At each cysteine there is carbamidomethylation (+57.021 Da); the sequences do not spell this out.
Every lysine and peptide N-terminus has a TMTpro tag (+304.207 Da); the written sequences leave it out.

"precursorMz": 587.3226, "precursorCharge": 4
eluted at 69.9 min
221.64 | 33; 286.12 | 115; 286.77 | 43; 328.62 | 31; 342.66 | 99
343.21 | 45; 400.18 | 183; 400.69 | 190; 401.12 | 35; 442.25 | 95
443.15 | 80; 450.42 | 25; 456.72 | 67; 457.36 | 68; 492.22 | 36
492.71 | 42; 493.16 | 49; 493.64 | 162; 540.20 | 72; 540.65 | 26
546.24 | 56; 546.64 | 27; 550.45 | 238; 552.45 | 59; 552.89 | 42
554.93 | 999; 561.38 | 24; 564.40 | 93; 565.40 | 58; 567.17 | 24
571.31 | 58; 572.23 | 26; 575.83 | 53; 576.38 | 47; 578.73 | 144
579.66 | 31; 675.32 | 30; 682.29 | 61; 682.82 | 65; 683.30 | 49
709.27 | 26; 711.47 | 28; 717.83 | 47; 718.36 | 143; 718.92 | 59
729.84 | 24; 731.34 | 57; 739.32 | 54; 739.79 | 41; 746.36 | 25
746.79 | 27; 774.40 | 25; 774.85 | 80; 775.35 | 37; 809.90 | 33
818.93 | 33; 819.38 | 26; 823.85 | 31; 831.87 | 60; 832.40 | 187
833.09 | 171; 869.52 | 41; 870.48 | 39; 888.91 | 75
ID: HELDLANNHEGTFKL
Match probability: 99%
Not ruled out: -
Intensity explained: 44%
Cleavages seen: 8 of 14
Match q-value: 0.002
Protein match: Outer membrane stress sensor protease DegS (KY5_2774, A0A291Q840)
Location: 701-715
Organism: Streptomyces formicae
Cleavage: one end was not made by the enzyme
Residues the ladder does not order: A6-E10, G11-T12, K14-L15
What each peak is: 286.12 [b2^2]; 342.66 [b3^2]; 400.69 [b4^2]; 442.25 [b1]; 493.64 [b10^3]; 554.93 [y12^3]; 564.40 [y2]; 571.31 [b2]; 572.23 [b2 13C]; 711.47 [y3]; 718.36 [y10^2]; 832.40 [y12^2]; 869.52 [y5]

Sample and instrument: The sample was obtained from Streptomyces formicae. The sample: material: whole-cell biomass; medium: SFM agar; time: 5 days growth. Digest: trypsin. Fragmentation was carried out by CID, with Orbitrap Eclipse as the instrument. Fragments were measured at unit resolution, so match them within 0.5 m/z.